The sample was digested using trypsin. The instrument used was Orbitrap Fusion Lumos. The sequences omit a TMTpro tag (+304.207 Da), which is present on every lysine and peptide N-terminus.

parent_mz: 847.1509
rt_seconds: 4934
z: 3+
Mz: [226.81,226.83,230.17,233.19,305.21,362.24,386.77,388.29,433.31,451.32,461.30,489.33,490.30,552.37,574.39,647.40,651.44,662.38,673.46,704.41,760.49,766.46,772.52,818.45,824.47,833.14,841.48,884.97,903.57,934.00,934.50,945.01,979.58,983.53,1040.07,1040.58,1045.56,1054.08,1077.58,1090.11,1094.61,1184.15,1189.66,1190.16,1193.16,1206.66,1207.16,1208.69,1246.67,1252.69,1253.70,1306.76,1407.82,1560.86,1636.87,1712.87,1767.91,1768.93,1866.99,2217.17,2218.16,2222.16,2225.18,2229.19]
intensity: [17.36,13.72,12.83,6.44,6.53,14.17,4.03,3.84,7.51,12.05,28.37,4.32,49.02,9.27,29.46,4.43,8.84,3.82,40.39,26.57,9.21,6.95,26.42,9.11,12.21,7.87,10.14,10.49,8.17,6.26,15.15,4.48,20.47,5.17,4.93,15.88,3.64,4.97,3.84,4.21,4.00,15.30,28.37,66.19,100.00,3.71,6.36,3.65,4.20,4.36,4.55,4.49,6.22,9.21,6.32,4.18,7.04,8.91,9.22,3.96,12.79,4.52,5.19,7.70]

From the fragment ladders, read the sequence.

Given a precursor m/z of 847.1509 and a charge of 3+, the neutral mass equals 2538.431 Da.

y series, C-terminal end first, starting from the mass of water plus a proton (19.018):
y1 451.32: +432.30 = K(+304.21)
y2 552.37: +101.05 = T
y3 651.44: +99.07 = V
y4 766.46: +115.02 = D
y6 979.58: +213.12 = a gap (could be G + R, or N + V, in either order)
y7 1094.61: +115.03 = D
y9 1306.76: +212.15 = a gap (could be L/I + V, in either order)
y10 1407.82: +101.06 = T
y12 1636.87: +229.05 = a gap (could be D + N, in either order)
y13 1767.91: +131.04 = M
y14 1866.99: +99.08 = V
MH+ minus the last y ion: 672.45 = an unread stretch

b series, N-terminal end first, starting from the mass of a proton (1.007):
b1 362.24: +361.23 = G with the terminal +304.21
b2 461.30: +99.06 = V
b3 574.39: +113.09 = L/I
b4 673.46: +99.07 = V
b5 772.52: +99.06 = V
b6 903.57: +131.05 = M
b ion 1560.86: +657.29 = an unread stretch

Partial sequence: GVLVVM(229.05 Da)T(212.15 Da)D(213.12 Da)DVTK. Mass does not tell L from I, so L stands for either.

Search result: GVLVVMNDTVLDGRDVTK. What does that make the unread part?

- ND: calculated 229.070, observed 229.05
- VL: calculated 212.152, observed 212.15
- GR: calculated 213.123, observed 213.12
The whole peptide comes to 2538.434 Da, against 2538.431 measured.

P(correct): 0.99
Assignments: whole tag = 305.21, b1 = 362.24, a2 = 433.31, y1 = 451.32, b2 = 461.30, y6^2 = 490.30, y2 = 552.37, b3 = 574.39, y3 = 651.44, b4 = 673.46, y10^2 = 704.41, y4 = 766.46, b5 = 772.52, precursor-17^3 = 841.48, b6 = 903.57, y14^2 = 934.00, b15^2 = 945.01, y6 = 979.58, y15^2 = 983.53, y16^2 = 1040.07, y7-17 = 1077.58, y7 = 1094.61, y9 = 1306.76, y10 = 1407.82, b12 = 1560.86, y12 = 1636.87, y13 = 1767.91, y13+i = 1768.93, y14 = 1866.99